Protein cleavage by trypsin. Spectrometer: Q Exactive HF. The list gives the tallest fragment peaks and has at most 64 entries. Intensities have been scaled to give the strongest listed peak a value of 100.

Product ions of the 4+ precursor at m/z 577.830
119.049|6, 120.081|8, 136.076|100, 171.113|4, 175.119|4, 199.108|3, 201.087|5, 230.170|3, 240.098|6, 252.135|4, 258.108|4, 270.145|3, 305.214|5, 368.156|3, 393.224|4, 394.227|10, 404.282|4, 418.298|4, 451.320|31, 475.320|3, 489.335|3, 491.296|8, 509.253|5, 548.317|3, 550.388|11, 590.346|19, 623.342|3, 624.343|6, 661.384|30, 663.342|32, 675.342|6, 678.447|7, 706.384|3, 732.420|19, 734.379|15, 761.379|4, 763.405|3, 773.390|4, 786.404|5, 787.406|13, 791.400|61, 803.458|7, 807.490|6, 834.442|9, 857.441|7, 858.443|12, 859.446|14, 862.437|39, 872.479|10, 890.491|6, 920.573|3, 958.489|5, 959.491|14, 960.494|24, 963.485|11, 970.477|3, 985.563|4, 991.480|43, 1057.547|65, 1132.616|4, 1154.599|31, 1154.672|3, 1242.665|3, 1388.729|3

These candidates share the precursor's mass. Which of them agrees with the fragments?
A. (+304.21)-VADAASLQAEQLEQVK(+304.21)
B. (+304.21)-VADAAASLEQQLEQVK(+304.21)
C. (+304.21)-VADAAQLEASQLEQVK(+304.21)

Select B ((+304.21)-VADAAASLEQQLEQVK(+304.21)). Matched b and y ion counts: 11 for A, 14 for B and 11 for C.

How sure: 99%
Peaks accounted for:
258.108  internal ADA
305.214  intact tag
404.282  b1
451.320  y1
475.320  b2
550.388  y2
590.346  b3
661.384  b4
678.447  y3
732.420  b5
803.458  b6
807.490  y4
872.479  b7-H2O
890.491  b7
920.573  y5
985.563  b8-H2O
1132.616  b9
1242.665  b10-H2O
1388.729  b11